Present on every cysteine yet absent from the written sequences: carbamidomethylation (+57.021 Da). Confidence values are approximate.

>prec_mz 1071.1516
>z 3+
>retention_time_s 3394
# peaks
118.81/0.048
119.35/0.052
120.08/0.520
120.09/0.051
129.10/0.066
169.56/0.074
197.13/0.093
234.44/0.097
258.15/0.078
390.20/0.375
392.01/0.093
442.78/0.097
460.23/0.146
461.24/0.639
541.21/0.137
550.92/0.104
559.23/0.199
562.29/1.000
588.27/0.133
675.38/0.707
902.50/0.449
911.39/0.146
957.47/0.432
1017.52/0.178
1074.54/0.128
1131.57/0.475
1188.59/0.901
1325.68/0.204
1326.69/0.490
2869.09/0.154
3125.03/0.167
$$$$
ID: GGGSGGGFGGGYGSGFGGFGGFGGGAGGGDGGILTANEK
Match probability: 60%
Precursor neutral mass: 3210.433 Da
Annotated peaks: 390.20 = y_3 | 461.24 = y_4 | 562.29 = y_5 | 675.38 = y_6 | 902.50 = y_9 | 1017.52 = y_10 | 1074.54 = y_11 | 1131.57 = y_12 | 1188.59 = y_13 | 129.10 = y_1-H2O | 258.15 = y_2-H2O | 559.23 = b_8-H2O | 120.08 = imm F

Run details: The sample derives from Homo sapiens. Precursors were fragmented using HCD.